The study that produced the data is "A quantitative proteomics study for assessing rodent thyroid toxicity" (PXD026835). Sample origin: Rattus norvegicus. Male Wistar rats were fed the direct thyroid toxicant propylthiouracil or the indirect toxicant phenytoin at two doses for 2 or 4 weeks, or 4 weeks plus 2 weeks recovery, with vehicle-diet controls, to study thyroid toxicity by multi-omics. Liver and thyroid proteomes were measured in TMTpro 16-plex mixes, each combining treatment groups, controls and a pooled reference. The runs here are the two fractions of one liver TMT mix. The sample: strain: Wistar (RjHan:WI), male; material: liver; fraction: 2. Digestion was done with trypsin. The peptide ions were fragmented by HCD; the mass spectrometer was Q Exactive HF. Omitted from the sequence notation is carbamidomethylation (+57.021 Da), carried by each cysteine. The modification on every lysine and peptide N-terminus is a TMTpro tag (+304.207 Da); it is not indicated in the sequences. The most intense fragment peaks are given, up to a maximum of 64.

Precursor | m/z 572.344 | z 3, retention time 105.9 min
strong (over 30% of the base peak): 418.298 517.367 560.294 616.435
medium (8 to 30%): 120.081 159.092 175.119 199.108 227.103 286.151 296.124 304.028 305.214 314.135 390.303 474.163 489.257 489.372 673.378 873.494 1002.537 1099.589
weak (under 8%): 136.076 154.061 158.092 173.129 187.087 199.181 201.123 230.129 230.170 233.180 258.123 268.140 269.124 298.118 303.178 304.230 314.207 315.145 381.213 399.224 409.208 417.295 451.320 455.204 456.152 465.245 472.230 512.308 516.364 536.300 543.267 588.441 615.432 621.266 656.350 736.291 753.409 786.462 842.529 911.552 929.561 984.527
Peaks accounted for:
m/z 175.119: y1 +R
m/z 303.178: y2 +Q
m/z 489.257: y3 +W
m/z 560.294: y4 +A
m/z 673.378: y5 +L
m/z 786.462: y6 +L
m/z 873.494: y7 +S
m/z 1002.537: y8 +E
m/z 1099.589: y9 +P
m/z 418.298: b1 +L
m/z 517.367: b2 +V
m/z 616.435: b3 +V
m/z 842.529: b5 +PE
m/z 929.561: b6 +S
m/z 158.092: y1-NH3
m/z 286.151: y2-NH3
m/z 472.230: y3-NH3
m/z 543.267: y4-NH3
m/z 656.350: y5-NH3
m/z 984.527: y8-H2O
m/z 911.552: b6-H2O
m/z 390.303: a1
m/z 489.372: a2
m/z 588.441: a3
m/z 173.129: int. SL-CO
m/z 199.108: int. PE-CO
m/z 201.123: int. SL
m/z 227.103: int. PE
m/z 230.129: int. AW-CO
m/z 258.123: int. AW
m/z 296.124: int. PES-H2O
m/z 314.135: int. PES
m/z 314.207: int. SLL
m/z 315.145: int. WQ
m/z 159.092: W immonium
m/z 305.214: intact tag
Interpretation: LVVPESLLAWQR
How sure: secure
Elemental formula: C74[13C]7H132N18[15N]2O20; Theoretical neutral mass: 1714.0102 Da; Explained intensity: 83%; Bond coverage: 11 of 11